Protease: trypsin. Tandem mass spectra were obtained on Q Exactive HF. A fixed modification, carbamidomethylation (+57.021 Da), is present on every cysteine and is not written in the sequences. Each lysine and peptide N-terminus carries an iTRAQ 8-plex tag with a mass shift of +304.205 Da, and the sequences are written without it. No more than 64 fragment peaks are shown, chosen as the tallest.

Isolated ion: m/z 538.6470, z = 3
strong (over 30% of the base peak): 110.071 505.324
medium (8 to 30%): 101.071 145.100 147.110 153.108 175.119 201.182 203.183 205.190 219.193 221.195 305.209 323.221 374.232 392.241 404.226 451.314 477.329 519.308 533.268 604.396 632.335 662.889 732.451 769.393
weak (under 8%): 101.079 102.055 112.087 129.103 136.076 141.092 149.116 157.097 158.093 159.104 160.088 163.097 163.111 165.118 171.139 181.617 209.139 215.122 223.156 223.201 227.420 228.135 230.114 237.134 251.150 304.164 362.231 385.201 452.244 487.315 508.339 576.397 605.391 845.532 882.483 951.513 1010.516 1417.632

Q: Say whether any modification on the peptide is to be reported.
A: Modifications to report: none.

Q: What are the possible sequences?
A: SLVQLHVETQR (99%)

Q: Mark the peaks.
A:
175.12,y1
404.23,y3
533.27,y4
632.34,y5
769.39,y6
385.20,y6(2+)
882.48,y7
392.24,b1
505.32,b2
604.40,b3
732.45,b4
845.53,b5
158.09,y1-17
487.32,b2-18
477.33,a2
576.40,a3
209.14,HV-28 internal
223.16,LH-28 internal
228.14,VQ internal
230.11,TQ internal
237.13,HV internal
251.15,LH internal
101.07,imm. Q
102.06,imm. E
110.07,imm. H
112.09,imm. R-17
305.21,intact tag